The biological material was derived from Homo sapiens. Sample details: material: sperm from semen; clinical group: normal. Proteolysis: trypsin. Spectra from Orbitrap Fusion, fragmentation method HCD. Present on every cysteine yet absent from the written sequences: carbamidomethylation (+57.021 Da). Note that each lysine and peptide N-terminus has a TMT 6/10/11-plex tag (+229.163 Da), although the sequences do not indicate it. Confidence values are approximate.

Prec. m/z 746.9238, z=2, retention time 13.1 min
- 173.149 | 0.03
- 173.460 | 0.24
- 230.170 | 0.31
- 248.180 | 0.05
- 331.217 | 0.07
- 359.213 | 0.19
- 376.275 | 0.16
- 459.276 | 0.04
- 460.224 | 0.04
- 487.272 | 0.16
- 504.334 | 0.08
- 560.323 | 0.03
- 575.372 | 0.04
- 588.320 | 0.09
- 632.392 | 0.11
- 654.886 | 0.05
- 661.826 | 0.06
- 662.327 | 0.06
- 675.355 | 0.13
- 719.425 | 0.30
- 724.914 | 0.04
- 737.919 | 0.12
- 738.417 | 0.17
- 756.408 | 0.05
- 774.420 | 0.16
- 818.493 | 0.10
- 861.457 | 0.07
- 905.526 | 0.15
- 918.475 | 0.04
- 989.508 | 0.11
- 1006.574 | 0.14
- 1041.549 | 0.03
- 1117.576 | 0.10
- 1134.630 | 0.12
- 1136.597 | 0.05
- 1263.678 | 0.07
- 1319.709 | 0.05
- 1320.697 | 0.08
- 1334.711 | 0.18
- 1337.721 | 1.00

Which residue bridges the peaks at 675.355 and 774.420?
gap=99.065; residue=valine (V); residue mass=99.068

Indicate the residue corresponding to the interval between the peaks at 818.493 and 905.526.
Between the peaks lies a gap of 87.033, matching serine (S), for which the residue mass is 87.032.

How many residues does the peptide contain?
Residues: 10.

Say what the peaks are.
376.275: y1, 504.334: y2, 575.372: y3, 632.392: y4, 719.425: y5, 818.493: y6, 905.526: y7, 1006.574: y8, 1134.630: y9, 359.213: b1, 487.272: b2, 588.320: b3, 675.355: b4, 774.420: b5, 861.457: b6, 918.475: b7, 989.508: b8, 1117.576: b9, 756.408: b5-H2O, 331.217: a1, 459.276: a2, 560.323: a3, 737.919: precursor-H2O^2+, 230.170: tag ion, 738.417: precursor-H2O^2+ 13C

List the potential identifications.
{"EQTSVSGAQK": "99%"}

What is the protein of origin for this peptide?
Semenogelin-1 (SEMG1, P04279), residues 174 to 183.

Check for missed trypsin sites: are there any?
It has none.

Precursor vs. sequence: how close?
A theoretical m/z of 746.9222 puts the error at +2.1 ppm.